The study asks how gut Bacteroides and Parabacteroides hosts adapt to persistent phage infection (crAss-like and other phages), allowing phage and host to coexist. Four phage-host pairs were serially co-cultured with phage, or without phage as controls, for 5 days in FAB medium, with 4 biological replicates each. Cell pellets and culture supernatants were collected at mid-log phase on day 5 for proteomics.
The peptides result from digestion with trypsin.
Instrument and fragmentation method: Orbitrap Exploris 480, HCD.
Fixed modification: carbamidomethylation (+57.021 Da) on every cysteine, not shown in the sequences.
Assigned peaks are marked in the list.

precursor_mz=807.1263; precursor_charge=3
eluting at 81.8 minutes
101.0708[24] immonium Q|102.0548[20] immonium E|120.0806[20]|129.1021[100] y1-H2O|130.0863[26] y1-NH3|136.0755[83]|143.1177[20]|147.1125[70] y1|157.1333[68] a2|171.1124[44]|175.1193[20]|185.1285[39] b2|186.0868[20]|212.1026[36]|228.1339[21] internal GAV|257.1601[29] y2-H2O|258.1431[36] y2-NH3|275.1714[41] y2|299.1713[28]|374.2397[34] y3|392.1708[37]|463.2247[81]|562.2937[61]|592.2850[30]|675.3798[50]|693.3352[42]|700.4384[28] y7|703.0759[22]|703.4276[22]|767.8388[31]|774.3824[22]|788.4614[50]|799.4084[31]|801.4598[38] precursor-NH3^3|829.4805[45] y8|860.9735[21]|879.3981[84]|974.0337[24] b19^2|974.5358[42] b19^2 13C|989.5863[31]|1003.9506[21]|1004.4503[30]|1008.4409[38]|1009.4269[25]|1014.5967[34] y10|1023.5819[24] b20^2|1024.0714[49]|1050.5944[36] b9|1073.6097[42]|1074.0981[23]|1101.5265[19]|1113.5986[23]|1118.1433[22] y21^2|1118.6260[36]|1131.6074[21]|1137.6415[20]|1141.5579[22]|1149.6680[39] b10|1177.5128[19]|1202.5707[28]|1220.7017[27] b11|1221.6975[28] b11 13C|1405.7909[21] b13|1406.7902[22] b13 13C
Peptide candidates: {"AIEEPLRQIVANAGKEGAVVVQK": "very strong"}
Monoisotopic mass: 2418.3595 Da
Matched intensity: 42%
Order not fixed by the main ion series: A1-I2, E3-I9, N12-A13, G14-K15, G17-V19
Likely co-fragmented peptide: AVLPNPQDLGENYEGETSIGCR (3+), giving b2 171.1124, y1 175.1193, y3 392.1708, y5 592.2850, y6 693.3352, y8 879.3981, y9 1008.4409